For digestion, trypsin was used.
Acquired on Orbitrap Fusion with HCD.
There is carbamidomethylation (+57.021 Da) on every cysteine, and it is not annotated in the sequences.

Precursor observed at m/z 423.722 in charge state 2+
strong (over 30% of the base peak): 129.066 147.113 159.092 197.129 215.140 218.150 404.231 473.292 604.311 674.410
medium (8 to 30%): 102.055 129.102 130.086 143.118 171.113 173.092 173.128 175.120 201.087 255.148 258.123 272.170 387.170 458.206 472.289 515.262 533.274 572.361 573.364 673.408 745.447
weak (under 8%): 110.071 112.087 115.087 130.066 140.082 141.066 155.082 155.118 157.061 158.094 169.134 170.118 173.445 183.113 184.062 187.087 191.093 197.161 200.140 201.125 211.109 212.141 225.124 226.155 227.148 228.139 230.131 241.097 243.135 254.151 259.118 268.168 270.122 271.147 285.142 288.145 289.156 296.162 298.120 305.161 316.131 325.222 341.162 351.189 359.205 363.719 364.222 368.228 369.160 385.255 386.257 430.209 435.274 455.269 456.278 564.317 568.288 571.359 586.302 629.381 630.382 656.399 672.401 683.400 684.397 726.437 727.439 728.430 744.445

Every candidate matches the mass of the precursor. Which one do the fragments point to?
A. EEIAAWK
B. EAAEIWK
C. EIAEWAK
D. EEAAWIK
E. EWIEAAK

C = EIAEWAK. How many b and y ions does each candidate match? 3 for A, 3 for B, 7 for C, 2 for D and 4 for E.

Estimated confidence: 0.99
Marked peaks: 159.092 (imm(W)), 215.140 (a2), 218.150 (y2), 404.231 (y3), 604.311 (y5), 147.113 (y1), 387.170 (int AEW), 129.102 (y1-H2O), 533.274 (y4), 515.262 (y4-H2O), 102.055 (a1), 130.086 (y1-NH3), 458.206 (int AEWA), 200.140 (y2-H2O), 225.124 (b2-H2O), 201.125 (y2-NH3), 296.162 (b3-H2O), 369.160 (int AEW-H2O), 359.205 (y6²⁺), 243.135 (b2), 586.302 (y5-H2O)